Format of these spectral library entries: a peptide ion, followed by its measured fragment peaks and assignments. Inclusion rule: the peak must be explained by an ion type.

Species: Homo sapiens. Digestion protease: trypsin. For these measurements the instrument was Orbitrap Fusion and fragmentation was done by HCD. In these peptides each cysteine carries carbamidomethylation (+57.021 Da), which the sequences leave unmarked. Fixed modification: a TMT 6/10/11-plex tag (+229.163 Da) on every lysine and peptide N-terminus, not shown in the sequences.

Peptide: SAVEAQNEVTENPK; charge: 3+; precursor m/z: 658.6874
473.328 [100] (y_2)
616.350 [55] (b_4)
815.447 [50] (b_6)
817.462 [50] (y_5)
687.388 [40] (b_5)
1058.532 [28] (b_8)
587.372 [26] (y_3)
487.308 [25] (b_3)
716.414 [18] (y_4)
376.275 [18] (y_1)
244.093 [14] (internal NE)
929.488 [14] (b_7)
230.170 [14] (intact tag)
916.531 [12] (y_6)
226.082 [10] (internal NE-H2O)
1157.593 [8] (b_9)
388.239 [8] (b_2)
237.168 [8] (y_2(2+))
200.103 [7] (internal AQ)
598.339 [6] (b_4-H2O)
787.451 [6] (a_6)
800.438 [5] (y_5-NH3)
102.055 [4] (immonium E)
1030.537 [4] (a_8)
231.097 [4] (internal TE)
1159.613 [4] (y_8)
243.109 [4] (internal QN)
345.140 [4] (internal TEN)
797.433 [4] (b_6-H2O)
698.406 [4] (y_4-H2O)
669.374 [4] (b_5-H2O)
216.098 [4] (internal NE-CO)
1041.503 [3] (b_8-NH3)
699.390 [3] (y_4-NH3)
Match confidence: fairly confident